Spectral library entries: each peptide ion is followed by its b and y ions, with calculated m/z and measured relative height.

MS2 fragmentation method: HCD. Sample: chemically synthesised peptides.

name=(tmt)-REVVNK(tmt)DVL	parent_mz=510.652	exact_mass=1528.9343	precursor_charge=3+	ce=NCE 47
mz,INTENSITY,Annotation
132.102,32,y1
193.639,58,b1 2+
231.170,26,y2
258.161,100,b2 2+
307.695,35,b3 2+
357.229,14,b4 2+
414.250,39,b5 2+
515.314,39,b2
572.842,47,y8 2+
592.879,5,b6 2+
614.382,21,b3
650.393,18,b7 2+
703.455,11,y4
713.451,21,b4
817.498,11,y5
827.494,40,b5
916.567,7,y6
1144.677,4,y8
//

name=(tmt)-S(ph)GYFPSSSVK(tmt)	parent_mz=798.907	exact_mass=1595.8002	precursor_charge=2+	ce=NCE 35
mz,INTENSITY,Annotation
376.276,69,y1
397.169,21,b1
417.250,4,y6 2+
454.190,4,b2
475.344,18,y2
490.784,4,y7 2+
562.376,16,y3
617.253,19,b3
649.408,18,y4
764.322,23,b4
833.493,100,y6
980.561,23,y7
1143.625,4,y8
1200.646,11,y9
//

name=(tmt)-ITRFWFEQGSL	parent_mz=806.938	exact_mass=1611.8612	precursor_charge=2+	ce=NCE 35
mz,INTENSITY,Annotation
132.102,21,y1
219.134,27,y2
276.155,6,y3
343.254,33,b1
404.214,7,y4
444.302,7,b2
467.279,16,b5 2+
540.813,28,b6 2+
600.403,13,b3
605.335,100,b7 2+
669.364,81,b8 2+
697.875,60,b9 2+
741.391,48,b10 2+
747.471,8,b4
933.551,12,b5
1080.619,10,b6
1169.574,6,y9
1209.662,30,b7
1270.621,23,y10
1394.742,9,b9
//

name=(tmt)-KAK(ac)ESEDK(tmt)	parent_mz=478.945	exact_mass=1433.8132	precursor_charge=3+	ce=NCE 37
mz,INTENSITY,Annotation
246.155,3,y2 2+
300.208,39,b3 2+
358.265,7,b1
364.729,8,b4 2+
376.276,100,y1
408.245,9,b5 2+
429.302,38,b2
472.766,4,b6 2+
491.303,87,y2
530.280,3,b7 2+
599.408,24,b3
620.345,37,y3
707.377,46,y4
728.450,14,b4
836.420,15,y5
//

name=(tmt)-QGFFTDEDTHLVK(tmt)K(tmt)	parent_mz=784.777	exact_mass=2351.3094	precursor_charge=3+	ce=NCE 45
mz,INTENSITY,Annotation
120.081,53,Imm-F
358.229,56,b1
376.276,100,y1
415.250,38,b2
416.805,4,y3 2+
541.876,9,y5 2+
562.319,54,b3
592.400,4,y6 2+
709.387,24,b4
733.534,27,y2
810.435,11,b5
832.602,22,y3
925.462,35,b6
945.686,12,y4
1054.504,8,b7
1169.531,36,b8
1270.579,10,b9
1407.638,5,b10
//

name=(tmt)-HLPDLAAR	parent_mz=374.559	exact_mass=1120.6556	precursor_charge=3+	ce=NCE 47
mz,INTENSITY,Annotation
175.119,63,y1
184.118,9,b1 2+
246.156,12,y2
317.193,19,y3
367.229,100,b1
430.277,38,y4
480.313,8,b2
545.304,20,y5
642.357,3,y6
//

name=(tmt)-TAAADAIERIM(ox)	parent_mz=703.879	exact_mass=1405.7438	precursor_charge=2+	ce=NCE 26
mz,INTENSITY,Annotation
166.053,10,y1
279.137,9,y2
331.218,25,b1
402.255,17,b2
435.238,15,y3
473.292,17,b3
544.329,10,b4
564.281,4,y4
564.814,43,b9 2+
621.356,45,b10 2+
659.356,100,b5
677.365,5,y5
730.393,23,b6
748.402,66,y6
843.477,14,b7
863.429,5,y7
934.466,9,y8
972.520,14,b8
1005.503,10,y9
1076.541,13,y10
//